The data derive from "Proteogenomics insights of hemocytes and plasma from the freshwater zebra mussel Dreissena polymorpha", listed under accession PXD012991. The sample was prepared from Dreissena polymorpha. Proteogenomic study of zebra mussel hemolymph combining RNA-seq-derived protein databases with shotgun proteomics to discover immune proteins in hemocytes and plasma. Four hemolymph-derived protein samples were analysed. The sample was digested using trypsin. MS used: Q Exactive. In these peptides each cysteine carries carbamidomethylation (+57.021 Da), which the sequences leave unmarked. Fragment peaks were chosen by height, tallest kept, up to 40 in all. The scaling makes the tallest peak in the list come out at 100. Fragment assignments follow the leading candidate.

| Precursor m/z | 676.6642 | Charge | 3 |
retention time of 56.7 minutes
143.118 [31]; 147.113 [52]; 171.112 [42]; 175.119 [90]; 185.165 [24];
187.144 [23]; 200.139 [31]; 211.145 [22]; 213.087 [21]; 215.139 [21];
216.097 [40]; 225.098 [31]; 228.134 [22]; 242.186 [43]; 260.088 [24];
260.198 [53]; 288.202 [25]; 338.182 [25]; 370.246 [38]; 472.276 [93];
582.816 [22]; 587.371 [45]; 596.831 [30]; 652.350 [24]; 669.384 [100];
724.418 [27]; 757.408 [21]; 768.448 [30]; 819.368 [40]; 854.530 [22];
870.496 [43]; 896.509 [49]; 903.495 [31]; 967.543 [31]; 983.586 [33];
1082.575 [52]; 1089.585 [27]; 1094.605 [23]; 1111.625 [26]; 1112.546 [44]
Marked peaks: 175.119 = y1, 288.202 = y2, 587.371 = y4, 724.418 = y5, 582.816 = y9^2+, 260.088 = b3, 1089.585 = y8-18
Interpretation: DGSYNQQAGPDK[+43.0058]HWLIR
ID confidence: 0.35
Close rivals: n/a
Precursor neutral mass: 2026.971 Da